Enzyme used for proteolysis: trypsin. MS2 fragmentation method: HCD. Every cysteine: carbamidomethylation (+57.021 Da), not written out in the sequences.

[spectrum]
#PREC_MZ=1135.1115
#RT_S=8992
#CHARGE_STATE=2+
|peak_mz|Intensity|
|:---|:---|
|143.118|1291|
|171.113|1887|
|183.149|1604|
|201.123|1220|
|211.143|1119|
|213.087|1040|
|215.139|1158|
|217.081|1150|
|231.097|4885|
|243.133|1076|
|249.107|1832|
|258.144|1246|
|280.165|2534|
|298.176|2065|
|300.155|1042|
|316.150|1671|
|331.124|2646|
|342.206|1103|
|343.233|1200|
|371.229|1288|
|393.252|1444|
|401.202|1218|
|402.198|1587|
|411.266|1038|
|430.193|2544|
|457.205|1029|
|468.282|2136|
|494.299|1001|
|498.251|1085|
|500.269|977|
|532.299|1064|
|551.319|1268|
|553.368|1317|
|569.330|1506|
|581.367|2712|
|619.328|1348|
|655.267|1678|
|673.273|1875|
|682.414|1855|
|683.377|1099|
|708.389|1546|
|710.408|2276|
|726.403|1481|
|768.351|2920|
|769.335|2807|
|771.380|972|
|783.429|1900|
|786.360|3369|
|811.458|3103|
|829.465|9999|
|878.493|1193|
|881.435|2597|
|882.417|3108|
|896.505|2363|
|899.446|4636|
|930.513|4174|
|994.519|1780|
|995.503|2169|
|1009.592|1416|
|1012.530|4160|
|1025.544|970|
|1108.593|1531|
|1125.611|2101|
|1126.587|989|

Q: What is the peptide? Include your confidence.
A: SENVQDLLLLDVTPLSLGIET
Posterior probability: 99%

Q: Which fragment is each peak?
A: 143.118: int LG-CO | 171.113: int LG | 183.149: int PL-CO | 201.123: int VT | 211.143: int PL | 215.139: int IE-CO | 217.081: b2 | 231.097: y2-H2O | 243.133: int IE | 249.107: y2 | 258.144: int SLG | 280.165: int VTP-H2O | 298.176: int VTP | 300.155: int GIE | 316.150: int DVT | 331.124: b3 | 371.229: int LSLG | 401.202: y4-H2O | 402.198: a4 | 430.193: b4 | 457.205: int NVQD | 468.282: int PLSLG | 532.299: y5 | 581.367: int PLSLGI | 619.328: y6 | 655.267: b6-H2O | 673.273: b6 | 768.351: b7-H2O | 769.335: b7-NH3 | 786.360: b7 | 811.458: y8-H2O | 829.465: y8 | 881.435: b8-H2O | 882.417: b8-NH3 | 899.446: b8 | 930.513: y9 | 994.519: b9-H2O | 995.503: b9-NH3 | 1012.530: b9 | 1108.593: b10-NH3 | 1125.611: b10 | 1126.587: precursor-NH3++

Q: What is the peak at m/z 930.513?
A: m/z 930.513 is y9: the last 9 residues (TPLSLGIET), charge 1+.

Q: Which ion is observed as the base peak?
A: m/z 829.465 is due to y8, that is, the last 8 residues (PLSLGIET), charge 1+.